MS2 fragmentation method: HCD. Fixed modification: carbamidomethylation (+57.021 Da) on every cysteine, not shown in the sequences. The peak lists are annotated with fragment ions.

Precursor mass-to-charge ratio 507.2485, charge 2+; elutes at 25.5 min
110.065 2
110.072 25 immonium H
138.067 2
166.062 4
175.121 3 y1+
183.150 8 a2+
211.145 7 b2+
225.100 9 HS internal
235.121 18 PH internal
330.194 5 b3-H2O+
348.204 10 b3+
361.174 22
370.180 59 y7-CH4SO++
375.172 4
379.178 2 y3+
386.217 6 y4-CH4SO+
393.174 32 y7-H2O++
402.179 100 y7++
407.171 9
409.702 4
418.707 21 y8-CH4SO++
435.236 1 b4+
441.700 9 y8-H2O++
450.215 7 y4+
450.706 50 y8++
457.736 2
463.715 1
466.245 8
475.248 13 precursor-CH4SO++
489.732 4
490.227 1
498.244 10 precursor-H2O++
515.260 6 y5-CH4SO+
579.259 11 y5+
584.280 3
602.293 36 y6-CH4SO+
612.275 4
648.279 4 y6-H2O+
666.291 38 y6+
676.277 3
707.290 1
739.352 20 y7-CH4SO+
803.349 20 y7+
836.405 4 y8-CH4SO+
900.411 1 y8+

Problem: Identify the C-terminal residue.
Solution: R, arginine.

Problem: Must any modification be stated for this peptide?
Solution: Yes, the peptide bears oxidation on M8.

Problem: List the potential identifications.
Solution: LPHSEAGM(ox)R
Estimated probability: 99%
Also possible: none

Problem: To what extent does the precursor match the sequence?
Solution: The error is +6.3 ppm, given a calculated m/z of 507.2453.